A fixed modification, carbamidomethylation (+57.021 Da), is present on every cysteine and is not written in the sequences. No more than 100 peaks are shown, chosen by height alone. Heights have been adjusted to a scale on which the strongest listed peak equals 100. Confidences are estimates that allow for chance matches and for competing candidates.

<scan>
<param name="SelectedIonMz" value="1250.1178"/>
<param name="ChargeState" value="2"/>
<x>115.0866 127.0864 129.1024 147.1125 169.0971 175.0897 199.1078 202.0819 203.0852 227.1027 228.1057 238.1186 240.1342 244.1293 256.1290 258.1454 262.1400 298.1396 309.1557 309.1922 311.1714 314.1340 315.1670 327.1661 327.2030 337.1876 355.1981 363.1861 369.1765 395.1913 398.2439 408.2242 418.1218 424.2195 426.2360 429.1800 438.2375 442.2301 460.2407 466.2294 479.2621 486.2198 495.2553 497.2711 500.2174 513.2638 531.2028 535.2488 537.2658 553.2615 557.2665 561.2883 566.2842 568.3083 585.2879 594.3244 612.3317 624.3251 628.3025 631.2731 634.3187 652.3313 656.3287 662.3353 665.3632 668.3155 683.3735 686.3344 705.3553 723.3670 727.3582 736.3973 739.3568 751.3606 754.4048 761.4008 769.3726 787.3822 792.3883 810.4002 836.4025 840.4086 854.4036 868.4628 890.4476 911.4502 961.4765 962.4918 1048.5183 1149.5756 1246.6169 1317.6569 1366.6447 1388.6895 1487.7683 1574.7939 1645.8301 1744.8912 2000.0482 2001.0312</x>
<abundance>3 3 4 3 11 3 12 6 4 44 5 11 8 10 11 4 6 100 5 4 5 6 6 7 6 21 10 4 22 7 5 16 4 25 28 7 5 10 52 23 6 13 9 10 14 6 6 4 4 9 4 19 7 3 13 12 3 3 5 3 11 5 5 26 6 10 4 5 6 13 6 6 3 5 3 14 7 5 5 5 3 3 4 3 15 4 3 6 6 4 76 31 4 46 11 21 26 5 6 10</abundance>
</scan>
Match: AMPEAPASVASVAAPTSAEVTTPTDK
Assignment confidence: 99%
Mods: none
Chemical formula: C106H175N27O40S
Error: +0.0 ppm
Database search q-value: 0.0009
Organism: Spodoptera frugiperda
Fragment annotation:
129.1024,y1-18
147.1125,y1
175.0897,a2
238.1186,int PAS-18
240.1342,int APA
244.1293,y2-18
256.1290,int PAS
258.1454,int ASV
262.1400,y2
298.1396,int PEA
314.1340,int PTD
327.1661,int APAS
355.1981,int PASV
363.1861,y3
369.1765,int EAPA
395.1913,int PEAP
426.2360,int PASVA
429.1800,b4
442.2301,y4-18
460.2407,y4
466.2294,int PEAPA
486.2198,int PTSAE
500.2174,b5
513.2638,int PASVAS
553.2615,int PEAPAS
561.2883,y5
585.2879,int PTSAEV
662.3353,y6
668.3155,b7
686.3344,y14-17^2
761.4008,y7
836.4025,b9-18
854.4036,b9
890.4476,y8
961.4765,y9
1048.5183,y10
1149.5756,y11
1246.6169,y12
1317.6569,y13
1388.6895,y14
1487.7683,y15
1574.7939,y16
1645.8301,y17
1744.8912,y18

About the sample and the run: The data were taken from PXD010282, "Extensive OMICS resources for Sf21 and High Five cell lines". The study's record names Spodoptera frugiperda and Trichoplusia ni. Recorded for this sample: strain: Sf21; material: cells; extract: tryptic peptides, high pH reversed-phase prefractionated; method: MaxQuant Andromeda peak list, HCD FTMS. The proteins were cleaved with trypsin. Charge deconvolution was applied to those fragments whose charge was readable.